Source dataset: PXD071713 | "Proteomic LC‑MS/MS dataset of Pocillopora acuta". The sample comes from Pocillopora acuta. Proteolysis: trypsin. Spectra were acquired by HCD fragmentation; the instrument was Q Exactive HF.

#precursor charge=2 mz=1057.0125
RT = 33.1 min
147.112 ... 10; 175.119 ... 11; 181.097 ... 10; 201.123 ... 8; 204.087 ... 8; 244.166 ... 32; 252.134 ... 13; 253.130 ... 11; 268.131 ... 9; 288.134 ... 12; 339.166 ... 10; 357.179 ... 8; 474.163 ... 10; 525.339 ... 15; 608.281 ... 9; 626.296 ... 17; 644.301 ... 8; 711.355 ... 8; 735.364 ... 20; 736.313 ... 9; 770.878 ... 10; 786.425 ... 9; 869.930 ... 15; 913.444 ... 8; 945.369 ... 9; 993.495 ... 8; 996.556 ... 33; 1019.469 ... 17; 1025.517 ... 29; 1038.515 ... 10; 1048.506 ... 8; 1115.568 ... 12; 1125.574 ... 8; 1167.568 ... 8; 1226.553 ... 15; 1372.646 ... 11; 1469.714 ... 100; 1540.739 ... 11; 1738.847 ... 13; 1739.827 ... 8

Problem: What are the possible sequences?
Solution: TWSPTAPSC(cam)EPITC(cam)PALPK
ID confidence: near certain

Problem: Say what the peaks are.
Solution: 147.112 (y1); 244.166 (y2); 288.134 (b2); 357.179 (int. SPTA); 474.163 (int. PSC(cam)E); 525.339 (y5); 626.296 (b6-H2O); 644.301 (b6); 735.364 (y13^2); 770.878 (y14^2); 786.425 (y7); 869.930 (y16^2); 913.444 (y17^2); 996.556 (y9); 1469.714 (y13); 1540.739 (y14); 1738.847 (y16)